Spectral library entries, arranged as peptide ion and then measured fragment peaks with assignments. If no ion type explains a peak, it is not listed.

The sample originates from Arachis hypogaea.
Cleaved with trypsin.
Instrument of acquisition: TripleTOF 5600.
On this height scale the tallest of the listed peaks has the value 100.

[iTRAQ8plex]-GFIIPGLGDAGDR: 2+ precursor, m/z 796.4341
175.12 : 47 [y1]
273.12 : 16 [y2-NH3]
362.23 : 39 [b1]
418.20 : 100 [y4]
481.31 : 22 [a2]
509.29 : 50 [b2]
622.38 : 77 [b3]
735.47 : 52 [b4]
839.39 : 27 [y9-H2O]
857.42 : 55 [y9]
952.48 : 11 [y10-H2O]
1174.68 : 13 [b9]
1230.63 : 14 [y12]
Match probability: 99%

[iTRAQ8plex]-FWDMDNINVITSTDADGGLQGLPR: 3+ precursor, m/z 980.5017
159.09 : 32 [imm. W]
255.15 : 30 [y2-NH3]
272.17 : 89 [y2]
305.21 : 30 [cleaved tag]
440.29 : 21 [int INVI]
442.29 : 49 [y4]
638.35 : 46 [b2]
740.43 : 35 [y7]
753.38 : 91 [b3]
797.46 : 86 [y8]
884.43 : 30 [b4]
912.50 : 42 [y9]
983.52 : 40 [y10]
999.45 : 46 [b5]
1080.55 : 30 [y11-H2O]
1098.54 : 65 [y11]
1113.51 : 100 [b6]
1199.60 : 49 [y12]
1226.57 : 84 [b7]
1286.63 : 59 [y13]
1323.61 : 33 [b8-NH3]
1340.62 : 80 [b8]
1439.70 : 64 [b9]
Match probability: 99%

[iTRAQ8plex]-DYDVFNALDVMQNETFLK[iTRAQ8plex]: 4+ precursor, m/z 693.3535
136.08 : 22 [imm. Y]
420.24 : 38 [b1]
451.32 : 71 [y1]
564.39 : 21 [y2]
565.29 : 12 [b2-H2O]
698.32 : 100 [b3]
698.36 : 11 [y9-H2O^2]
711.46 : 16 [y3]
769.40 : 13 [a4]
797.39 : 48 [b4]
812.50 : 14 [y4]
944.46 : 21 [b5]
1058.49 : 14 [b6]
1129.54 : 9 [b7]
Match probability: 99%